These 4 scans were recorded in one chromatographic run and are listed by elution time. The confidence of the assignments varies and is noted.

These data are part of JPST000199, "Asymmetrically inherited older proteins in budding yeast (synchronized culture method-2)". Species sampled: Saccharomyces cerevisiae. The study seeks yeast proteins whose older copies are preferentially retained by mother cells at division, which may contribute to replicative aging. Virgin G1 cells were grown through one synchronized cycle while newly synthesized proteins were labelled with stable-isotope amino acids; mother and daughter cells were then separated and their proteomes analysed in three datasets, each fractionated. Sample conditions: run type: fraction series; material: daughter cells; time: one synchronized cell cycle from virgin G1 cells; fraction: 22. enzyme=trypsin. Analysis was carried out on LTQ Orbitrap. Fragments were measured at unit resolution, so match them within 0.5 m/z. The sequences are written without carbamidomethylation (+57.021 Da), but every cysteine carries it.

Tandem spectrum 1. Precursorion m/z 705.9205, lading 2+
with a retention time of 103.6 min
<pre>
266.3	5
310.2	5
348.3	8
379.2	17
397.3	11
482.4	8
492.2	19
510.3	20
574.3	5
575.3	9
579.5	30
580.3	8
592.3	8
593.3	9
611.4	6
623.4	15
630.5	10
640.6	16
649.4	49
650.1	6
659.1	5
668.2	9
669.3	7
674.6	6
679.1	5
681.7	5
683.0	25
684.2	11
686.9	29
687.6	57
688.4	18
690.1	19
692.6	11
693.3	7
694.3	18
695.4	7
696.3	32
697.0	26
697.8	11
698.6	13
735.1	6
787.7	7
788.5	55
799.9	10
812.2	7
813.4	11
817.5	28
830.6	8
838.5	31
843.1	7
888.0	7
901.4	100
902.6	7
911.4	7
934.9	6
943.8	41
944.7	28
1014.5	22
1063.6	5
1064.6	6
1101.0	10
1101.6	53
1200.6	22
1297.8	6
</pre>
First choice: IPVSIITGYLGSGK(+6), confident, 99%
Protein match: Zinc-regulated GTPase metalloprotein activator 1 (ZNG1, P53729); Position in protein: 71-84; Species: Saccharomyces cerevisiae
Assignments: 630.5 y6 | 687.6 y7 | 788.5 y8 | 901.4 y9 | 1014.5 y10 | 1101.6 y11 | 1200.6 y12 | 1297.8 y13 | 649.4 y13^2+ | 310.2 b3 | 397.3 b4 | 510.3 b5 | 623.4 b6 | 379.2 b4-H2O | 492.2 b5-H2O | 482.4 a5 | 697.0 p-H2O^2+ | 688.4 y7 M+1 | 902.6 y9 M+1

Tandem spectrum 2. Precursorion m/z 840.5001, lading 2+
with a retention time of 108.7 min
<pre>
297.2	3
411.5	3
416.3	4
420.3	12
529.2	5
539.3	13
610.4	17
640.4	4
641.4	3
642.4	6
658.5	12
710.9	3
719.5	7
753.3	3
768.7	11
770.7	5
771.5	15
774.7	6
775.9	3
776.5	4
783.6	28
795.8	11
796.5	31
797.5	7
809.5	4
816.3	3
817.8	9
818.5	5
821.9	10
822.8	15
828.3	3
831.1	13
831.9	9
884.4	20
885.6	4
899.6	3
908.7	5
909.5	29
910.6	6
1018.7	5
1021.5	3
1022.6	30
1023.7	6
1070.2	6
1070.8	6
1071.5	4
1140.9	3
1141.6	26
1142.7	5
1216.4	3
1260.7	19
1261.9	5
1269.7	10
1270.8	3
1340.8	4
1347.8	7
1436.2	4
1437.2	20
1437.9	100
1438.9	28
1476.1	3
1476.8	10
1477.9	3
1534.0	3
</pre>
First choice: GGK(+6)PAQLIIWALSEGK(+6), fairly confident, 90%
Protein match: Eukaryotic translation initiation factor 2A (YGR054W, P53235); Position in protein: 205-220; Species: Saccharomyces cerevisiae
Assignments: 539.3 y5 | 610.4 y6 | 796.5 y7 | 909.5 y8 | 1022.6 y9 | 783.6 y14^2+ | 658.5 b7 | 771.5 b8 | 884.4 b9 | 1070.8 b10 | 1141.6 b11 | 640.4 b7-H2O | 797.5 y7 M+1 | 885.6 b9 M+1 | 910.6 y8 M+1 | 1023.7 y9 M+1 | 1142.7 b11 M+1

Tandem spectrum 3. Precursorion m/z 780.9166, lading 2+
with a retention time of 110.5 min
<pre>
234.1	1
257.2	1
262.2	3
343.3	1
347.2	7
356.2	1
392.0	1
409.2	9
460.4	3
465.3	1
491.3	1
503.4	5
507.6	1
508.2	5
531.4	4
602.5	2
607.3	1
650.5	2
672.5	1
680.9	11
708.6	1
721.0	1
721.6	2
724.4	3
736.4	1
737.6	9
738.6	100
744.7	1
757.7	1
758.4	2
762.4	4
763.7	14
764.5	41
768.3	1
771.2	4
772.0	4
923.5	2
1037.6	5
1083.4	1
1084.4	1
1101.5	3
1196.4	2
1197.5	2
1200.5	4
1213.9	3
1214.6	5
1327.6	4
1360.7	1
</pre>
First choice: ISCYNCILAIISK(+6), fairly confident, 90%
Protein match: Exportin-T (LOS1, P33418); Position in protein: 268-280; Species: Saccharomyces cerevisiae
Assignments: 763.7 y7 | 923.5 y8 | 1037.6 y9 | 1200.5 y10 | 680.9 y11^2+ | 724.4 y12^2+ | 772.0 p-H2O^2+

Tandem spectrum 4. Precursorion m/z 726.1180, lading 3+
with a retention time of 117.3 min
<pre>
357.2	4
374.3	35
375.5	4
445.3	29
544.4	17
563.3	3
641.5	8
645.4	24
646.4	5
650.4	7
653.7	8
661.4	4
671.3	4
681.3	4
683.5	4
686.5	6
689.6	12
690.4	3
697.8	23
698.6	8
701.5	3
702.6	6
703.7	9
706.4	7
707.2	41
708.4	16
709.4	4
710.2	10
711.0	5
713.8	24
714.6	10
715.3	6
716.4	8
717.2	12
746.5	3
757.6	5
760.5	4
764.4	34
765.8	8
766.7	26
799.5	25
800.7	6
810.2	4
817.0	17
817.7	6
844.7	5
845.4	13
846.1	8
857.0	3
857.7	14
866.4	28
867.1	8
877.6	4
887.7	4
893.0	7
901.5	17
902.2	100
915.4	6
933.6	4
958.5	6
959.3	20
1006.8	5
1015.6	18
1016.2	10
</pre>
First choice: unassigned